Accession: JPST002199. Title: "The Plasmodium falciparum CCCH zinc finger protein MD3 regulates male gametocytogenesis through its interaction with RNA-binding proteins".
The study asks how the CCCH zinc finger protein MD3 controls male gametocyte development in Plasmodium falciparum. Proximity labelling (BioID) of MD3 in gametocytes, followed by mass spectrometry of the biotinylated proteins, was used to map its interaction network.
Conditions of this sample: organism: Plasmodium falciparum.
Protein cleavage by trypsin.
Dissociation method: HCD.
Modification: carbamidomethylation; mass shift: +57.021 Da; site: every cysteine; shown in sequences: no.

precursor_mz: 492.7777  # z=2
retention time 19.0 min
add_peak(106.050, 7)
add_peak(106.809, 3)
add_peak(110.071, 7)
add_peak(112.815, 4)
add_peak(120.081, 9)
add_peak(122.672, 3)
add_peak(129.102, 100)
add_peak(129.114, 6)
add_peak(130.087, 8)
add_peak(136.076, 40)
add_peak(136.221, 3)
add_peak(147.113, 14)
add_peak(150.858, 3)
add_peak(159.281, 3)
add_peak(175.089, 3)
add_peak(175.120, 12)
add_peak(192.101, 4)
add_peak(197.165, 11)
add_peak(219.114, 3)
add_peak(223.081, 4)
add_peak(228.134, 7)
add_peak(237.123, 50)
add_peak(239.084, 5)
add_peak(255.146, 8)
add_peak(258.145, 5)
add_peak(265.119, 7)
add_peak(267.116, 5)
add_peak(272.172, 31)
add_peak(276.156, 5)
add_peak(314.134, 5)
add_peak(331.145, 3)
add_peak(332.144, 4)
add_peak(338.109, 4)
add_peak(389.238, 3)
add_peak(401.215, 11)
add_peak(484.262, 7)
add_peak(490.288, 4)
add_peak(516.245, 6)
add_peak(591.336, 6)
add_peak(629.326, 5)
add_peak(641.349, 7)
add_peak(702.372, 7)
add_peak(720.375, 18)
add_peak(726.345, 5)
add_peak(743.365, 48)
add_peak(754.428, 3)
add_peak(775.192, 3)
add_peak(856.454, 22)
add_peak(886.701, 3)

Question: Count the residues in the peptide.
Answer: It has 8 residues.

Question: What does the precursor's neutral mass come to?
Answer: Using (m/z − 1.00728) × 2, the mass is 983.541 Da.

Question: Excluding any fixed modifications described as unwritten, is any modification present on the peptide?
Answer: None to report.

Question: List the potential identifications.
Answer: KINLDEPR
Confidence: near certain

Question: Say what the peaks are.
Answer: Imm-R (129.114); y1+ (175.120); y2-NH3+ (255.146); y2+ (272.172); y3+ (401.215); p-NH3++ (484.262); y4+ (516.245); y5+ (629.326); y6-NH3+ (726.345); y6+ (743.365); y7+ (856.454)
Another precursor seems to contribute: TYETTLEK, charge 2, m/z 492.75; its peaks: y1+ (147.113); b2+ (265.119); y2+ (276.156); y3+ (389.238); y4+ (490.288); y5+ (591.336); y6+ (720.375)